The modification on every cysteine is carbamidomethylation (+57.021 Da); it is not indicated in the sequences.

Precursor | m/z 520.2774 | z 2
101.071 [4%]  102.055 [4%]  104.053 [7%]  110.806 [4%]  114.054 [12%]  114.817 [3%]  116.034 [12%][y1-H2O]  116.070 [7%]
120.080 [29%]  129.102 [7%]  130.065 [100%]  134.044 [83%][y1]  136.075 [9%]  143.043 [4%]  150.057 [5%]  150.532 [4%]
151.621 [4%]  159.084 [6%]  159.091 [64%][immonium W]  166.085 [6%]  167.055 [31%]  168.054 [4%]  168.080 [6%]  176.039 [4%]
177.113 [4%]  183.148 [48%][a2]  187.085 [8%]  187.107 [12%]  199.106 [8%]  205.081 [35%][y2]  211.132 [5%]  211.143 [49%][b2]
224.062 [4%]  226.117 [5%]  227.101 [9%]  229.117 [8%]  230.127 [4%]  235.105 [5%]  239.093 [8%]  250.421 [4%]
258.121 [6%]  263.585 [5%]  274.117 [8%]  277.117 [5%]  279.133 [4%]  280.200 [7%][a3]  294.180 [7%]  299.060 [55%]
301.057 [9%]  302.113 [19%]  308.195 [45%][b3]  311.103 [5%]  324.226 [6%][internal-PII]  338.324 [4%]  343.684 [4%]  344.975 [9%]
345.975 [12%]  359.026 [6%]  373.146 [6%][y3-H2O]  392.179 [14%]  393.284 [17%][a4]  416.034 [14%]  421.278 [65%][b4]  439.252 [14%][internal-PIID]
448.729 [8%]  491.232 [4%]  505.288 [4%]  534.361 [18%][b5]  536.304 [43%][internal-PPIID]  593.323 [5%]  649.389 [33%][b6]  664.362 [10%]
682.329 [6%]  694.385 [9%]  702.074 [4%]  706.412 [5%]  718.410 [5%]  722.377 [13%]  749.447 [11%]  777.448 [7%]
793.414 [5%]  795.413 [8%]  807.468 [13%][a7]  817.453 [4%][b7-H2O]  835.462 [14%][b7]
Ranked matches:
1) LPPIIDWAD [99%]
Modifications: none | Formula: C50H74N10O14 | Matched intensity: 48% | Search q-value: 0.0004 | Protein: Uncharacterized protein LOC116294908 (LOC116294908, A0A6P8I0Q2) | Location: 301-309 | Peptide ends: one end was not made by the enzyme

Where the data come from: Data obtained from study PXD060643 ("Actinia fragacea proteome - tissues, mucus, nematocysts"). Organism(s): Actinia fragacea. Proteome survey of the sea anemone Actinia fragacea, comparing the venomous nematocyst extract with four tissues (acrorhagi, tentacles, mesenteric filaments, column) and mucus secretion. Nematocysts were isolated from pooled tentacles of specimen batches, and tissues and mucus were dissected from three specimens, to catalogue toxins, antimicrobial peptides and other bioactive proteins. The protease used was trypsin. Which instrument? Q Exactive HF.